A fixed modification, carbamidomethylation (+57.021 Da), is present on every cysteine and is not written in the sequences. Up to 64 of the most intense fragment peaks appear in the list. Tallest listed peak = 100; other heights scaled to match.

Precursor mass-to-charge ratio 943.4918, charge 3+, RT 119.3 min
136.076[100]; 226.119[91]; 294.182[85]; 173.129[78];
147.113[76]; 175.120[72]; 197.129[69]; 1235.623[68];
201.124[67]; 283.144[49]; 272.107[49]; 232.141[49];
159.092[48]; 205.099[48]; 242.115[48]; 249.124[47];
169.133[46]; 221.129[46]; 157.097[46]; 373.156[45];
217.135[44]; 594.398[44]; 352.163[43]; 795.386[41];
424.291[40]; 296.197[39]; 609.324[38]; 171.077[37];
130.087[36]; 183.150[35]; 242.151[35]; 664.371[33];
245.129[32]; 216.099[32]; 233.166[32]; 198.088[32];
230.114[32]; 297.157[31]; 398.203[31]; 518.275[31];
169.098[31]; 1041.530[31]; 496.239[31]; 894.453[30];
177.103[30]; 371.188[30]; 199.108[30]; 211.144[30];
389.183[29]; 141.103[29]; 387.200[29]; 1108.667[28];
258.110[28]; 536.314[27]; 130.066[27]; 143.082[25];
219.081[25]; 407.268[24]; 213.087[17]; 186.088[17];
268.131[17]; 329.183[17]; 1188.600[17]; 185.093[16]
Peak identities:
147.11 y_1 +K
294.18 y_2 +F
496.24 y_4 +SD
609.32 y_5 +I
795.39 y_7 +AD
398.20 y_7²⁺
894.45 y_8 +V
1041.53 y_9 +F
1188.60 y_10 +F
201.12 b_2 +SL
329.18 b_3 +Q
1108.67 b_11
130.09 y_1-NH3
173.13 a_2
296.20 internal PVV
424.29 internal KPVV
136.08 imm Y
Call: SLQSVGLKPVVPQGSYFFVADISDFK [90%]
Modifications: none; Theoretical neutral mass: 2827.4796 Da; Backbone bonds with an ion: 11 of 25; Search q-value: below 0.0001; Taxon: Felis catus; Neutral mass: 2827.454 Da

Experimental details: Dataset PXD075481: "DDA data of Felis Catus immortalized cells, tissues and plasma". Sample organism: Felis catus. The sample: material: brain tissue; health: healthy. Digested with trypsin. The instrument in this experiment was Q Exactive HF; ions were fragmented by HCD.